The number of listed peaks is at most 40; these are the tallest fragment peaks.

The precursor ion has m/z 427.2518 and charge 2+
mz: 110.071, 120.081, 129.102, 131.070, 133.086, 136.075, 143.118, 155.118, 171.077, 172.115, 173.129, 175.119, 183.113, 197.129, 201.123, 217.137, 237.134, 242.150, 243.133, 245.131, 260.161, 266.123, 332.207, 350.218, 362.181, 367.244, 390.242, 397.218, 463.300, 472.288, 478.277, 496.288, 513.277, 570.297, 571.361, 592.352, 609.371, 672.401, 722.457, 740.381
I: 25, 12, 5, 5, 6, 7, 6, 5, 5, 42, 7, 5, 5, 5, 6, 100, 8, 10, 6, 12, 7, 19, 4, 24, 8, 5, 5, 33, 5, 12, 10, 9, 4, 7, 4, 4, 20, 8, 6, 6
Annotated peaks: 260.16 is y2 +QL | 397.22 is y3 +H | 496.29 is y4 +V | 609.37 is y5 +L | 722.46 is y6 +I | 245.13 is b2 +MI | 242.15 is y2-H2O | 243.13 is y2-NH3 | 478.28 is y4-H2O | 217.14 is a2 | 237.13 is VH internal | 266.12 is HQ internal | 350.22 is LVH internal | 463.30 is ILVH internal | 110.07 is imm(H)
Call: MILVHQL (high)
Modified residues: none
Chemical formula: C39H68N10O9S
Calculated monoisotopic mass: 852.4891 Da
Explained intensity: 61%
Bond coverage: 5 of 6
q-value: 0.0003
Protein: Low-density lipoprotein receptor-related protein 2 (LRP2, P98164)
Protein positions: 1954-1960
Protein's organism: Homo sapiens
Specificity: one end was not made by the enzyme

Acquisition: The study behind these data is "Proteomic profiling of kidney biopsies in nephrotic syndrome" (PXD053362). The specimen is from Homo sapiens. Enzyme used for proteolysis: trypsin. The measurements used Orbitrap Exploris 480 as the mass spectrometer and HCD for fragmentation.